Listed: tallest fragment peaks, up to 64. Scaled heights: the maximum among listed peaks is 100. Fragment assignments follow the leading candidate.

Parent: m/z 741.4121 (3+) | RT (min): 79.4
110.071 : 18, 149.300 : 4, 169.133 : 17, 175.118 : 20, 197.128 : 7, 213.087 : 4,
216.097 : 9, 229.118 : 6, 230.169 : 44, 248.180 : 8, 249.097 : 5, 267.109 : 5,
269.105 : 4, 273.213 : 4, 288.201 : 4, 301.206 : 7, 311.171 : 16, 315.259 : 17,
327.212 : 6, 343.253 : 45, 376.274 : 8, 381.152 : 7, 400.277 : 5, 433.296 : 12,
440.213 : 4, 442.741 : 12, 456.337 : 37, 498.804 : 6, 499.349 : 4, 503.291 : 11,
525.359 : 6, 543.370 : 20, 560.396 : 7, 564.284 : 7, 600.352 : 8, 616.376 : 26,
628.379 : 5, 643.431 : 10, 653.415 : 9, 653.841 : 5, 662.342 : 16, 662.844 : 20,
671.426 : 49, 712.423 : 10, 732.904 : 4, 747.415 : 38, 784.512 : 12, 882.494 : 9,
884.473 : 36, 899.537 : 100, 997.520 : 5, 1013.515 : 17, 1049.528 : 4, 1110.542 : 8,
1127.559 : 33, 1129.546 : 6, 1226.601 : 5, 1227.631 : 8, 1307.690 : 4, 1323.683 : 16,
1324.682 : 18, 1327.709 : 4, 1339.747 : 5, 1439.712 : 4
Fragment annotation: immonium H (110.071) | int PV-CO (169.133) | y1 (175.118) | int PV (197.128) | int DP (213.087) | int SQ (216.097) | int LD (229.118) | intact tag (230.169) | int EH-H2O (249.097) | int EH (267.109) | int HM (269.105) | y2 (288.201) | int PVN (311.171) | a1 (315.259) | b1 (343.253) | int NEH (381.152) | int PVNE (440.213) | y7 2+ (442.741) | b2 (456.337) | y4 (503.291) | b3-H2O (525.359) | b3 (543.370) | y9 2+ (564.284) | y5 (616.376) | a4 (643.431) | b4-H2O (653.415) | y11 2+ (662.342) | y11 2+ isotope (662.844) | b4 (671.426) | y6 (747.415) | b5 (784.512) | y7 (884.473) | b6 (899.537) | y8 (1013.515) | y9-NH3 (1110.542) | y9 (1127.559) | y11 (1323.683) | y11 isotope (1324.682)
Top candidate: (+229.16)-IISQLDPVNEHMLNTIR [confident]
Formula: C94[13C]4H165N26[15N]O29S; Calculated mass: 2221.2092 Da; Precursor mass error: +2.4 ppm; Matched intensity: 82%; Cleavages seen: 14 of 16; Protein match: ATP-dependent RNA helicase A (Dhx9, O70133); Location: 1121-1137; Taxon: Mus musculus; Observed mass: 2221.214 Da; Peptide ends: one end was not made by the enzyme

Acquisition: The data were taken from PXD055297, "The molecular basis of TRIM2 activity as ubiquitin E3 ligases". The study covers Homo sapiens and Mus musculus. Recorded for this sample: method: TMT isobaric labelling, high pH reversed-phase fractionation, nanoLC-MS/MS DDA; fraction: fraction 3. The protein sample was treated with trypsin for digestion. Precursor fragmentation: HCD.